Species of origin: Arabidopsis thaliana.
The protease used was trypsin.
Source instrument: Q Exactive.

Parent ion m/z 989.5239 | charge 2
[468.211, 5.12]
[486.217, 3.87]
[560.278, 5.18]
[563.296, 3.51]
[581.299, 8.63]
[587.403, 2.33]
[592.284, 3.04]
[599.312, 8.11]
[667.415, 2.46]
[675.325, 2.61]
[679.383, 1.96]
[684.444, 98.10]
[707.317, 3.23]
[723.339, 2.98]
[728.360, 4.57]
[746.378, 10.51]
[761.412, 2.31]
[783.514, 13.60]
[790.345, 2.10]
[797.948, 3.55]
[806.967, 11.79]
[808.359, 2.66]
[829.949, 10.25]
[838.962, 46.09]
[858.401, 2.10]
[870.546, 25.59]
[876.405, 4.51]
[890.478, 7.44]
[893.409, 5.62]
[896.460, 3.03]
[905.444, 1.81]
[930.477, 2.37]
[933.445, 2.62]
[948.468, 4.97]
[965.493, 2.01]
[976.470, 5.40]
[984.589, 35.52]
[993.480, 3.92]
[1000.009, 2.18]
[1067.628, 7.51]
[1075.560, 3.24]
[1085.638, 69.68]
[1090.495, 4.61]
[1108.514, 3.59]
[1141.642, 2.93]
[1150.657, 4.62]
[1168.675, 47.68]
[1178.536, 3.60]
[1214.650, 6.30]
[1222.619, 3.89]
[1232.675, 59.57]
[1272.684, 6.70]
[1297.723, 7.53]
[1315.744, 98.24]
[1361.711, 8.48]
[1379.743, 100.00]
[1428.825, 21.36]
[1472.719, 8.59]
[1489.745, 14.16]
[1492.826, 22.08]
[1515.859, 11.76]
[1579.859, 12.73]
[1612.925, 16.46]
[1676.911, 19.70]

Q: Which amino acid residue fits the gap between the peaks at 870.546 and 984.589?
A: Gap: 114.043 | Match: asparagine (N) | Residue mass: 114.043

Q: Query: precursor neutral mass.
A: That works out to 1977.033 Da: (m/z − 1.00728) × 2.

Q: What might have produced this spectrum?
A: SVDPSLFM[Oxidation]TNSVPSLLVR [0.99]

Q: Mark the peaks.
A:
468.21 → b5-H2O
486.22 → b5
581.30 → b6-H2O
592.28 → int. PSLFM[Oxidation]
599.31 → b6
667.42 → y6-NH3
684.44 → y6
728.36 → b7-H2O
746.38 → b7
783.51 → y7
829.95 → y15-H2O(2+)
838.96 → y15(2+)
870.55 → y8
893.41 → b8
984.59 → y9
1067.63 → y10-H2O
1085.64 → y10
1090.50 → b10-H2O
1108.51 → b10
1168.68 → y11-CH4SO
1232.68 → y11
1315.74 → y12-CH4SO
1379.74 → y12
1428.83 → y13-CH4SO
1492.83 → y13
1515.86 → y14-CH4SO
1579.86 → y14
1612.93 → y15-CH4SO
1676.91 → y15